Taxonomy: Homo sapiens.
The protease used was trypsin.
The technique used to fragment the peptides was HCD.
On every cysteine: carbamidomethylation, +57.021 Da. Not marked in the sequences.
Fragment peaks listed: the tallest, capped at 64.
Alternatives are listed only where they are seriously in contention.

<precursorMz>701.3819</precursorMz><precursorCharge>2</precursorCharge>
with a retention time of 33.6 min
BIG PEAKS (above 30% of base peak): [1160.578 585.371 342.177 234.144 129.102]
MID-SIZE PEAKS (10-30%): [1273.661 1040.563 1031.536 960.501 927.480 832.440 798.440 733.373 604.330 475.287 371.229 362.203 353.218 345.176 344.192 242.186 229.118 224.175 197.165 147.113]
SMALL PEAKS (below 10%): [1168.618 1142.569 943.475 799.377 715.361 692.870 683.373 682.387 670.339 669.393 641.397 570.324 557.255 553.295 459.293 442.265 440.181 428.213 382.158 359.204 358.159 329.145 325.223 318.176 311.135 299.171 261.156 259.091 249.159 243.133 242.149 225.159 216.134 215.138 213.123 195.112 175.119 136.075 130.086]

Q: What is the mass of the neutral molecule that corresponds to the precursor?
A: By the relation M = (m/z − 1.00728) × 2, M is 1400.749 Da.

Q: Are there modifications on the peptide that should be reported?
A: Yes, it is modified: deamidation on Q7.

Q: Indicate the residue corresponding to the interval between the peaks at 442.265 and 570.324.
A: The peaks are 128.059 apart, matching glutamine (Q) with residue mass 128.059.

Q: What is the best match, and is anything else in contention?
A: KLEAQVQ[+0.9840]ELQSK 99%

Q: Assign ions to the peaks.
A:
y1	147.113
y2	234.144
y3	362.203
y4	475.287
y5	604.330
y6	733.373
y7	832.440
y8	960.501
y9	1031.536
y10	1160.578
y11	1273.661
b2	242.186
b3	371.229
b4	442.265
b5	570.324
b6	669.393
b7	798.440
b8	927.480
b9	1040.563
b10	1168.618
y1-H2O	129.102
y1-NH3	130.086
y2-H2O	216.134
y3-H2O	344.192
y3-NH3	345.176
y6-H2O	715.361
y8-NH3	943.475
y10-H2O	1142.569
b2-H2O	224.175
b2-NH3	225.159
b3-H2O	353.218
b5-NH3	553.295
a6	641.397
p-NH3++	692.870
int LE-CO	215.138
int VQ[+0.9840]	229.118
int LQ	242.149
int LE	243.133
int Q[+0.9840]E	259.091
int AQV	299.171
int EAQ-H2O	311.135
int EAQ	329.145
int VQ[+0.9840]E	358.159
int EAQV	428.213

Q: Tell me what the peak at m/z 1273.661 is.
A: The ion at m/z 1273.661 is y11, corresponding to the last 11 residues (LEAQVQELQSK), charge 1+.

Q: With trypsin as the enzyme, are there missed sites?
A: 1, namely after K1.